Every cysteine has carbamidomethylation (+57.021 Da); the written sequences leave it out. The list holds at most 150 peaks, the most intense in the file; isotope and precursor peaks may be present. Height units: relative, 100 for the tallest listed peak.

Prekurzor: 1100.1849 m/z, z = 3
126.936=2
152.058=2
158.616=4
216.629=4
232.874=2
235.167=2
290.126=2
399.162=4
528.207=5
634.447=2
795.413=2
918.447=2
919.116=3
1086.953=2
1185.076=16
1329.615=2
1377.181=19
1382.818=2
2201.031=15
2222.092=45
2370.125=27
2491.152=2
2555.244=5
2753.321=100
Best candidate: SNNTEPTWFPDSQNLAFTSDQAGRPQVYK
Assignment confidence: 60%
Measured neutral mass: 3297.533 Da
Marked peaks: 399.162 b4-H2O, 528.207 b5-H2O, 1185.076 y21++, 1377.181 y24++, 2222.092 y20, 2555.244 y22, 2753.321 y24

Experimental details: Organism: Escherichia coli. Recorded for this sample: strain: chi1488 (minicell-producing); material: minicells (cell poles); extract: anti-GFP pull-down of MS2-GFP-bound RNA, on-bead tryptic digest. Enzyme: trypsin. Instrument = Q Exactive Plus. Processing: isotope clusters collapsed and converted to charge 1; other peaks left as measured.